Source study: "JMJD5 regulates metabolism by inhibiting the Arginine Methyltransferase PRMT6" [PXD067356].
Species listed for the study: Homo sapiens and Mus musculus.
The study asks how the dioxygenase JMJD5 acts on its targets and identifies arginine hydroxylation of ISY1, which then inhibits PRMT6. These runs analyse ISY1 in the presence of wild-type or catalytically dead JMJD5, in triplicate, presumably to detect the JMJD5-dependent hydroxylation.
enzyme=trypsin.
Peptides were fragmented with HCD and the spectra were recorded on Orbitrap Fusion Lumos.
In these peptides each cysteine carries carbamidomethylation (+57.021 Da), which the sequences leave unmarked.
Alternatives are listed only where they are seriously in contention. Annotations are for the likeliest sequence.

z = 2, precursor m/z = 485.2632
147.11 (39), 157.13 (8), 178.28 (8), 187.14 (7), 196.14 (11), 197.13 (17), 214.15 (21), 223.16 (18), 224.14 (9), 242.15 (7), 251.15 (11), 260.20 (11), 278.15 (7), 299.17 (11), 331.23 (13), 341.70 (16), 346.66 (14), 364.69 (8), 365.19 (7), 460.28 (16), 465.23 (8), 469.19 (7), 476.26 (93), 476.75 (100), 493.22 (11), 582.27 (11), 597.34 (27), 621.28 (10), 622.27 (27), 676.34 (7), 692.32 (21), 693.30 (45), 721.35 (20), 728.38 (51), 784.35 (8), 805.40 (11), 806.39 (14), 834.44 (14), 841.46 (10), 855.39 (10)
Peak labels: 147.11 is y1 +K, 260.20 is y2 +L, 331.23 is y3 +A, 460.28 is y4 +E, 597.34 is y5 +H, 299.17 is y5(2+), 728.38 is y6 +M, 364.69 is y6(2+), 841.46 is y7 +L, 242.15 is b2 +QL, 224.14 is b2-H2O, 493.22 is b4-NH3, 621.28 is b5-H2O, 622.27 is b5-NH3, 692.32 is b6-H2O, 693.30 is b6-NH3, 346.66 is b6-H2O(2+), 805.40 is b7-H2O, 806.39 is b7-NH3, 214.15 is a2, 476.26 is prec-H2O(2+), 476.75 is prec-NH3(2+), 469.19 is int(MHEA)
First choice: QLMHEALK
Probability correct: 0.99
Modified residues: none
Formula: C42H72N12O12S
Calculated mass: 968.5113 Da
Precursor error: +0.5 ppm